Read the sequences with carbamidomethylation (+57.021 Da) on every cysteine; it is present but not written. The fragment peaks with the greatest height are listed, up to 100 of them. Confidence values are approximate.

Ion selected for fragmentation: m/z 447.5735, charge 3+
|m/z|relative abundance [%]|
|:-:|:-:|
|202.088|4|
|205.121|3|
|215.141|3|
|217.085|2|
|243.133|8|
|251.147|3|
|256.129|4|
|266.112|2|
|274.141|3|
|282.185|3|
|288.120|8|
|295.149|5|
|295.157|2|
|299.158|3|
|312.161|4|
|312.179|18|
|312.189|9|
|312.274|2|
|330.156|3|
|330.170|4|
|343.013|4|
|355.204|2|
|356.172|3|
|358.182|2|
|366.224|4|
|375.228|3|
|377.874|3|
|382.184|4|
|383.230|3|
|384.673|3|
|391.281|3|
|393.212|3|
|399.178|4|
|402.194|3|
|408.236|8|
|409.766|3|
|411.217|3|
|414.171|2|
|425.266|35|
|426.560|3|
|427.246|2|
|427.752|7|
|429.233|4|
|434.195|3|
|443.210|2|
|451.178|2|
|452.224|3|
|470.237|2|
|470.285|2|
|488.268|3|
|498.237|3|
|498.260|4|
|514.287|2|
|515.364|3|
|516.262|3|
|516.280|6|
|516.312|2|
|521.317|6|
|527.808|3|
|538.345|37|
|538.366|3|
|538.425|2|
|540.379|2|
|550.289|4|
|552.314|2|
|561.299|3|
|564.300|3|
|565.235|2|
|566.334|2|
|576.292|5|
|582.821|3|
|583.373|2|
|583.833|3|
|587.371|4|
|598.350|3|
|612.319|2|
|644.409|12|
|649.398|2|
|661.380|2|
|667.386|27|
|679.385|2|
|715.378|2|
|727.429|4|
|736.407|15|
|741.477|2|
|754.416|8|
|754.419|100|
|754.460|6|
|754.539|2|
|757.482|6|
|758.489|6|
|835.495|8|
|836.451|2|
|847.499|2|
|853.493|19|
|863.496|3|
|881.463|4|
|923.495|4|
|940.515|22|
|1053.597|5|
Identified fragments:
m/z 312.179: y2 +HR
m/z 425.266: y3 +L
m/z 538.345: y4 +L
m/z 667.386: y5 +E
m/z 754.419: y6 +S
m/z 853.493: y7 +V
m/z 427.246: y7++
m/z 940.515: y8 +S
m/z 1053.597: y9 +L
m/z 288.120: b3 +SAE
m/z 295.149: y2-NH3
m/z 408.236: y3-NH3
m/z 521.317: y4-NH3
m/z 736.407: y6-H2O
m/z 836.451: y7-NH3
m/z 923.495: y8-NH3
m/z 582.821: y10-H2O++
m/z 215.141: EL-CO internal
m/z 243.133: EL internal
m/z 256.129: SVS-H2O internal
m/z 274.141: SVS internal
m/z 429.233: ELSV internal
Proposed sequence: SAELSVSELLHR, probability 99%
Modified residues: none
Formula: C57H97N17O20
Calculated mass: 1339.7096 Da
Error: -8.1 ppm
Bonds covered: 8 of 11
Neutral mass: 1339.699 Da
Specificity: one end was not made by the enzyme
Stretches of unproven order: S1-E3, H11-R12

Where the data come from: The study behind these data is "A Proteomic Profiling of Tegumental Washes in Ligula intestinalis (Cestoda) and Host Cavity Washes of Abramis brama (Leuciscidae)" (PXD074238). Sample details: extract: PBS wash with protease inhibitors. Proteolysis was carried out with trypsin. Source instrument: timsTOF Pro.